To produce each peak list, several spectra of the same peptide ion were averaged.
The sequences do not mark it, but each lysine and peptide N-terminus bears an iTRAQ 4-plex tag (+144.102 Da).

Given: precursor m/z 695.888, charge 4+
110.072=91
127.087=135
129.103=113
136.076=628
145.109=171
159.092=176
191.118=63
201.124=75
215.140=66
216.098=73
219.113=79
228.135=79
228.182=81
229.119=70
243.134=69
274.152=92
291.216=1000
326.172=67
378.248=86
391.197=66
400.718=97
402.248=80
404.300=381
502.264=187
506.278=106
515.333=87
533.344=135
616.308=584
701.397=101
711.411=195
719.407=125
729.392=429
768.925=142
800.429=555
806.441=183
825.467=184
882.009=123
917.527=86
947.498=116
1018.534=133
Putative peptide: ELDNLAFALLDKETLSGEEIK
Match confidence: high, 99%
Mods: only the fixed ones
Chemical formula: C116[13C]9H206N27[15N]3O40
Order not shown by the fragments: L2-D3, K12-L15, G17-E18
Marked peaks: {"291.216": "y1", "404.300": "y2", "533.344": "y3", "719.407": "y5", "806.441": "y6", "711.411": "y10(2+)", "768.925": "y11(2+)", "825.467": "y12(2+)", "882.009": "y13(2+)", "917.527": "y14(2+)", "274.152": "b1", "502.264": "b3", "616.308": "b4", "729.392": "b5", "800.429": "b6", "947.498": "b7", "1018.534": "b8", "515.333": "y3-H2O", "701.397": "y5-H2O", "191.118": "AF-CO internal", "201.124": "LS internal", "215.140": "TL internal", "219.113": "AF internal", "228.135": "NL internal", "229.119": "LD internal", "243.134": "EI internal", "402.248": "KE internal", "145.109": "whole tag"}

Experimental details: Source organism: Plasmodium falciparum. Fragmented using HCD.